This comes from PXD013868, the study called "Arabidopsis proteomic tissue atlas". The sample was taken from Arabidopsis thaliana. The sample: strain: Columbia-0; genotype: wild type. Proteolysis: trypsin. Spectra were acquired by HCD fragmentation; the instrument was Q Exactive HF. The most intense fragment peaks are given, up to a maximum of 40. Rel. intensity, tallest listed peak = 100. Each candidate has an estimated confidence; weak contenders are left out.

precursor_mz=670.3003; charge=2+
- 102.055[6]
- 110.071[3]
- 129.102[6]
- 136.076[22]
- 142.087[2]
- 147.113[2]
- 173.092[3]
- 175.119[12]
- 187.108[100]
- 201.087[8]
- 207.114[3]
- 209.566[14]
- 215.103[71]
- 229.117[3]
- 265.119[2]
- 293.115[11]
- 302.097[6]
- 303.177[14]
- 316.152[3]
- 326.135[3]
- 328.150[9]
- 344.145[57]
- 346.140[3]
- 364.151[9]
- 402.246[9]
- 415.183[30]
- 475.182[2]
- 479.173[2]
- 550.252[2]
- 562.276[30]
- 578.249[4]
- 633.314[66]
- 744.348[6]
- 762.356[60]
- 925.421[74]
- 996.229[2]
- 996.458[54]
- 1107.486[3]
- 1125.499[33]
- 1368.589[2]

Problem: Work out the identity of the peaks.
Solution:
* 102.055 = immonium E
* 136.076 = immonium Y
* 173.092 = int. EA-CO
* 175.119 = y1
* 187.108 = a2
* 201.087 = int. EA
* 215.103 = b2
* 229.117 = int. VE
* 265.119 = int. YE-CO
* 293.115 = int. YE
* 303.177 = y2
* 316.152 = a3
* 326.135 = b3-H2O
* 344.145 = b3
* 346.140 = int. EAY-H2O
* 364.151 = int. EAY
* 402.246 = y3
* 415.183 = b4
* 550.252 = a5
* 562.276 = y4
* 578.249 = b5
* 633.314 = y5
* 744.348 = y6-H2O
* 762.356 = y6
* 925.421 = y7
* 996.458 = y8
* 1107.486 = y9-H2O
* 1125.499 = y9

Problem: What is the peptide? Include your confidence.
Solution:
  DVEAYEAC(+57.02)VQR	99%

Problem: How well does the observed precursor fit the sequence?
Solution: Error -1.0 ppm vs. calculated m/z 670.3010.

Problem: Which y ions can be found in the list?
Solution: y1, y2, y3, y4, y5, y6, y7, y8 and y9.

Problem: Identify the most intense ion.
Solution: You are looking at a2 at m/z 187.108, which corresponds to the first 2 residues (DV), charge 1+, minus CO.